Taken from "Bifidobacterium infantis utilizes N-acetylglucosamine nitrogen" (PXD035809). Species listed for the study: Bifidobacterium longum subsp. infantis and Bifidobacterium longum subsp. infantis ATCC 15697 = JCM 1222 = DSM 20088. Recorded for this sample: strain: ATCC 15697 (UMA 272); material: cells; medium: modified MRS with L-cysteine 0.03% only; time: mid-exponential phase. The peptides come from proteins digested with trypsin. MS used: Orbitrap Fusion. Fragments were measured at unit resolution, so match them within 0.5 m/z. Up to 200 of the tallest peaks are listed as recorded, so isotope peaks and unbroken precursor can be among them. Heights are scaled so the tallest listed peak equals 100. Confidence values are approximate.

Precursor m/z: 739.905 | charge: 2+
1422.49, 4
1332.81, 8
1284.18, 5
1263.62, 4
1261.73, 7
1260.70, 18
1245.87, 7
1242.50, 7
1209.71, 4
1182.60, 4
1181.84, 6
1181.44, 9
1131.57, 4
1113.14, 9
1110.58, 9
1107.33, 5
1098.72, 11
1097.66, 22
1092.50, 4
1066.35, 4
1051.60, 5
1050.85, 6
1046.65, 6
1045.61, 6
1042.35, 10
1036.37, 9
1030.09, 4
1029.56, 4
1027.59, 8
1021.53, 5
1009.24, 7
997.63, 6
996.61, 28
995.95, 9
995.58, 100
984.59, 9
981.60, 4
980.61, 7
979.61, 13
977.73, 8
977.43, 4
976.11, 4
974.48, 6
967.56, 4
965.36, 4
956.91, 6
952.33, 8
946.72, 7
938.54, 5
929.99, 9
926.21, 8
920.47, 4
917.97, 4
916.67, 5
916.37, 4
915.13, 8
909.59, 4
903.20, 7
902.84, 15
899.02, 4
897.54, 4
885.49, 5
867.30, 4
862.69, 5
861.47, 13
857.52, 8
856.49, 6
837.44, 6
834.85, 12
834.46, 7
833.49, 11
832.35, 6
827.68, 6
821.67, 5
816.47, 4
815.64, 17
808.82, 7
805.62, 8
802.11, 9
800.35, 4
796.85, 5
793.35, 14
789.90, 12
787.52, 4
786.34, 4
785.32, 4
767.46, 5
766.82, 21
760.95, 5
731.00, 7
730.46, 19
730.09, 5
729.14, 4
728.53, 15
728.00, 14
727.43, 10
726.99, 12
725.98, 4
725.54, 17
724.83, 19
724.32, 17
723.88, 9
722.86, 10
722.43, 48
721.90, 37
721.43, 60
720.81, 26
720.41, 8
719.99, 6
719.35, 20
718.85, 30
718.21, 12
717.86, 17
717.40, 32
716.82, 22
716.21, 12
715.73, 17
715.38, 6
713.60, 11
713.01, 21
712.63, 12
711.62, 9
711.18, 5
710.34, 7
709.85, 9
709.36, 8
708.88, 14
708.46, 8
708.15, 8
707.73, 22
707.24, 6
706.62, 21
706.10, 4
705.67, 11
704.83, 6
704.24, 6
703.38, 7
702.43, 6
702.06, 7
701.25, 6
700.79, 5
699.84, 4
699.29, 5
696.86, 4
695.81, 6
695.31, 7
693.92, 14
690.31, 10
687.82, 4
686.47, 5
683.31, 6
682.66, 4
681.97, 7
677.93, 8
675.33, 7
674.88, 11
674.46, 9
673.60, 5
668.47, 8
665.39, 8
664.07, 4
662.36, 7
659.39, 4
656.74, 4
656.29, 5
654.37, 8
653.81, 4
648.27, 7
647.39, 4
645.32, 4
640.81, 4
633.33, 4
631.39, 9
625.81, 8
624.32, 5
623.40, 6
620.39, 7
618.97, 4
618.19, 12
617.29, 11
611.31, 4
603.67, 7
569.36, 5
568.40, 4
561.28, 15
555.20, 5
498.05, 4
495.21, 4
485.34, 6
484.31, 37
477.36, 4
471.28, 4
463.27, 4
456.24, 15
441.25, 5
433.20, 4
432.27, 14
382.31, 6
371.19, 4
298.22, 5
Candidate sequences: {"LALWPFGAQIYSL": 0.90}
Mods: none
Formula: C74H107N15O17
Monoisotopic mass: 1477.7969 Da
Bonds covered: 7 of 12
Organism: Bifidobacterium longum
Residues whose order the peaks leave open: L1-L3, P5-F6, G7-A8, S12-L13
Peaks accounted for:
mz,ion
298.22,b3
382.31,y3
456.24,a4
484.31,b4
485.34,b4 M+1
623.40,y5
728.53,b6
767.46,b7-H2O
856.49,b8
967.56,b9-NH3
984.59,b9
995.58,y9
1097.66,b10
1098.72,b10 M+1
1181.44,y10
1260.70,b11
1261.73,b11 M+1